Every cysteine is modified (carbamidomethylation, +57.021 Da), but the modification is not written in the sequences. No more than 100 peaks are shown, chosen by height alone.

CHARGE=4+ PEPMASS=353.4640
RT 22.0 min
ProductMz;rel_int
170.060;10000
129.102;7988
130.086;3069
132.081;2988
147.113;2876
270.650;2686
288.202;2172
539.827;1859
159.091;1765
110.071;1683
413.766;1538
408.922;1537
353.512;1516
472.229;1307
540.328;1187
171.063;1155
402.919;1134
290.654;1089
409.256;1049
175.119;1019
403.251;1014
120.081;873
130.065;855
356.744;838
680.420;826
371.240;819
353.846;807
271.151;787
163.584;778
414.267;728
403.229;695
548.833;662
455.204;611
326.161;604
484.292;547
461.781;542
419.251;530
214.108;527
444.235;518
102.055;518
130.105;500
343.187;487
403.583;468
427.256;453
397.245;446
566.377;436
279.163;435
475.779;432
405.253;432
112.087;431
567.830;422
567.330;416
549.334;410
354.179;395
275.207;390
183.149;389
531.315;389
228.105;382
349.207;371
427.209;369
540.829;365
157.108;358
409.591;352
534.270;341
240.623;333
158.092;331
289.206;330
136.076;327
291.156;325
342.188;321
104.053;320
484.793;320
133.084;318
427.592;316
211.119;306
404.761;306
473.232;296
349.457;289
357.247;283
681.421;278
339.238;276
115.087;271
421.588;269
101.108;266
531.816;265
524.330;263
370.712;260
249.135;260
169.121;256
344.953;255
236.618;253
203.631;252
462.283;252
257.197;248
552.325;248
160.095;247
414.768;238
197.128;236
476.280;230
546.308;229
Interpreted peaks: 147.113 = y1 +K; 275.207 = y2 +K; 356.744 = y6++; 413.766 = y7++ +N; 408.922 = y10+++ +REI; 343.187 = b2 +WR; 472.229 = b3 +E; 236.618 = b3++; 129.102 = y1-H2O; 130.086 = y1-NH3; 257.197 = y2-H2O; 405.253 = y7-NH3++; 326.161 = b2-NH3; 163.584 = b2-NH3++; 455.204 = b3-NH3; 228.105 = b3-NH3++; 444.235 = a3; 349.207 = p-NH3++++; 339.238 = internal PIK; 342.188 = internal NAR; 101.108 = immonium K; 102.055 = immonium E; 112.087 = immonium R-NH3; 159.091 = immonium W; 130.105 = y1-H2O iso1; 160.095 = immonium W iso1; 349.457 = p-NH3++++ iso1; 357.247 = y6++ iso1; 409.256 = y10+++ iso1; 409.591 = y10+++ iso2; 414.267 = y7++ iso1; 414.768 = y7++ iso2; 473.232 = b3 iso1
Top hit: WREINARPIKK - confident, 99%
Monoisotopic mass: 1409.8256 Da
Intensity explained: 38%
Bond coverage: 7 of 10
Observed mass: 1409.827 Da
Residues the ladder does not order: A6-I9

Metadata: The sample was sourced from Homo sapiens. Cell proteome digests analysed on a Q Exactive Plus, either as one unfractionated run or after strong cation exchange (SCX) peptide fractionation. The proteins were cleaved with trypsin. For these spectra the fragmentation method was HCD.